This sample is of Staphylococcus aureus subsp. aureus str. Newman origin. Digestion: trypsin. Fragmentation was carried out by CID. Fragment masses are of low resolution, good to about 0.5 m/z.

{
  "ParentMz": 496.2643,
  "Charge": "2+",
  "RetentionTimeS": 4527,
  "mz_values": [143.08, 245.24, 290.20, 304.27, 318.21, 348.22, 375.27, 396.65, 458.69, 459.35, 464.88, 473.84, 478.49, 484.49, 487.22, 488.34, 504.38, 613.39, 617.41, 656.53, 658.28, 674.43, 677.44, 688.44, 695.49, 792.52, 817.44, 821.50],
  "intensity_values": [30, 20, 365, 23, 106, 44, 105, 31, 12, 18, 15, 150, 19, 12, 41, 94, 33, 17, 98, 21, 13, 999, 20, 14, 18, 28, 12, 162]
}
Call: [+57.0215]-LFGEIAER (80%)
Neutral mass: 990.514 Da
Peak assignments: 304.27 (y2), 488.34 (y4), 674.43 (y6), 821.50 (y7), 318.21 (b2), 504.38 (b4), 688.44 (b6), 817.44 (b7), 656.53 (y6-H2O), 143.08 (a1), 290.20 (a2), 375.27 (y3 or b3), 617.41 (y5 or b5)